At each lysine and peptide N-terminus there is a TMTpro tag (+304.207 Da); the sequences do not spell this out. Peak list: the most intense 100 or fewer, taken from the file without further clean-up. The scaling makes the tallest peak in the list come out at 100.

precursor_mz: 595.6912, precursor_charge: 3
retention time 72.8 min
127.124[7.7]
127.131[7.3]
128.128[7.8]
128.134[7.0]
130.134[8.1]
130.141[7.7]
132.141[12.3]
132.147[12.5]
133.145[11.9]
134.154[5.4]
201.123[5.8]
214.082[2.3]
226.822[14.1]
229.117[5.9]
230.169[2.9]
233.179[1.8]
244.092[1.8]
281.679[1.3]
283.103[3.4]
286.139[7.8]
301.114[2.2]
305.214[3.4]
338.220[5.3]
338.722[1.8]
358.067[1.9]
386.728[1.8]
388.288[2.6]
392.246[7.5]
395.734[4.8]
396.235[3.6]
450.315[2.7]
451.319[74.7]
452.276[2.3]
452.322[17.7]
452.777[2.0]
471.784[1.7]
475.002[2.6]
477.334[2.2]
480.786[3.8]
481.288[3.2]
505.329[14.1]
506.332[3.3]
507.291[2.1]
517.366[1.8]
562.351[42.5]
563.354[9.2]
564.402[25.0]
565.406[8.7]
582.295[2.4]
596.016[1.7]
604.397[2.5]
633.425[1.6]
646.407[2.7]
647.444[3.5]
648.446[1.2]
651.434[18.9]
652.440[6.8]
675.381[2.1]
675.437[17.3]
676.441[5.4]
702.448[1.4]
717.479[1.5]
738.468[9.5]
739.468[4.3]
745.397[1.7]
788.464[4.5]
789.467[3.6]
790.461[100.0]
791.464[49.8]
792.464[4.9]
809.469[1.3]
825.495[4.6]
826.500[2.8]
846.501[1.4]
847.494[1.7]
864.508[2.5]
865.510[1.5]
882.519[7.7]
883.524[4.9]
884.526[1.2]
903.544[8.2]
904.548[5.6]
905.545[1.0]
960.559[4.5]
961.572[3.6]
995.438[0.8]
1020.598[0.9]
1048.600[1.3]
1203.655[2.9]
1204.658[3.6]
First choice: SLGIDIGSSSIK
Confidence: very strong, 99%
Chemical formula: C66[13C]14H139N15[15N]4O25 | Share of listed intensity explained: 84% | Bond coverage: 11 of 11 | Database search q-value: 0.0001 | Source protein: Putative type 4 fimbrial biogenesis protein PilM (pilM, Q6MMP1) | Residues: 105-116 | Organism: Bdellovibrio bacteriovorus | Precursor neutral mass: 1784.052 Da
Assignments: {"451.319": "y1", "564.402": "y2", "651.434": "y3", "738.468": "y4", "825.495": "y5", "882.519": "y6", "392.246": "b1", "505.329": "b2", "562.351": "b3", "675.437": "b4", "790.461": "b5", "903.544": "b6", "960.559": "b7", "633.425": "y3-H2O", "864.508": "y6-H2O", "1203.655": "b10-H2O", "477.334": "a2", "647.444": "a4", "201.123": "int(SI)", "229.117": "int(ID)", "286.139": "int(GID)", "305.214": "cleaved tag", "127.124": "tag reporter", "127.131": "tag reporter", "128.128": "tag reporter", "128.134": "tag reporter", "130.134": "tag reporter", "130.141": "tag reporter", "132.141": "tag reporter", "132.147": "tag reporter", "133.145": "tag reporter", "134.154": "tag reporter", "452.322": "y1 13C", "506.332": "b2 13C", "563.354": "b3 13C", "565.406": "y2 13C", "648.446": "a4 13C", "652.440": "y3 13C", "676.441": "b4 13C", "739.468": "y4 13C", "791.464": "b5 13C", "792.464": "b5 13C2", "826.500": "y5 13C", "865.510": "y6-H2O 13C", "883.524": "y6 13C", "884.526": "y6 13C2", "904.548": "b6 13C", "905.545": "b6 13C2", "1204.658": "b10-H2O 13C"}

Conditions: The sample was sourced from Bdellovibrio bacteriovorus HD100. Experimental condition: strain: HD100 and K-12 MG1655; material: cell pellet; genotype: wild type; medium: Ca/HEPES buffer. The proteins were cleaved with trypsin. Instrument | Orbitrap Fusion Lumos.